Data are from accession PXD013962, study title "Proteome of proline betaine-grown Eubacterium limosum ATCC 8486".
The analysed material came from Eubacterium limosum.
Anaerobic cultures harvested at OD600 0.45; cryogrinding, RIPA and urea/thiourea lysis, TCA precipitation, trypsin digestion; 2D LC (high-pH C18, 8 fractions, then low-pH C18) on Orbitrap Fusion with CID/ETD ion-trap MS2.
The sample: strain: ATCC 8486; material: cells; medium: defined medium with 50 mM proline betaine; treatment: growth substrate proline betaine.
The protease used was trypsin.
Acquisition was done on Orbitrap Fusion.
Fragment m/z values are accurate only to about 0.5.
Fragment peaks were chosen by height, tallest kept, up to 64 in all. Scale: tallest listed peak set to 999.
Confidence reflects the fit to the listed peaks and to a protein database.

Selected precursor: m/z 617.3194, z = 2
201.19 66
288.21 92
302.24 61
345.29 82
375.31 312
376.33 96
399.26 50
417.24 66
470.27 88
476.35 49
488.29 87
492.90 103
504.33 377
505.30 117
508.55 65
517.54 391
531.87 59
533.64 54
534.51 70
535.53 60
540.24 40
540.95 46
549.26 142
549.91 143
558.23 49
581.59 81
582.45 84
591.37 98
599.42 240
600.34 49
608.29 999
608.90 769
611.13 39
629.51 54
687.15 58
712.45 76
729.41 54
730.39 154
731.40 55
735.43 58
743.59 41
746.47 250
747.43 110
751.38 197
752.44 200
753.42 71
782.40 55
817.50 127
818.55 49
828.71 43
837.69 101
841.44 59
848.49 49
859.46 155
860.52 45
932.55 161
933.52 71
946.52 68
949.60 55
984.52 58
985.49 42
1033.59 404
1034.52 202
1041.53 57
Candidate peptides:
* SLTDAEIESIR: 99%
Monoisotopic mass: 1232.6248 Da
Mass error: -0.5 ppm
Bond coverage: 7 of 10
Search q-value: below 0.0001
Neutral mass: 1232.624 Da
Stretches of unproven order: S1-L2, E6-I7, I10-R11
Interpreted peaks:
201.19  b2+
288.21  y2+
302.24  b3+
375.31  y3+
376.33  y3+ M+1
399.26  b4-H2O+
417.24  b4+
470.27  b5-H2O+
488.29  b5+
504.33  y4+
505.30  y4+ M+1
517.54  y9++
599.42  y5-H2O+
608.29  precursor-H2O++
712.45  b7-H2O+
729.41  y6-NH3+
730.39  b7+
731.40  b7+ M+1
746.47  y6+
747.43  y6+ M+1
817.50  y7+
818.55  y7+ M+1
841.44  b8-H2O+
859.46  b8+
860.52  b8+ M+1
932.55  y8+
933.52  y8+ M+1
946.52  b9+
1033.59  y9+
1034.52  y9+ M+1
1041.53  b10-H2O+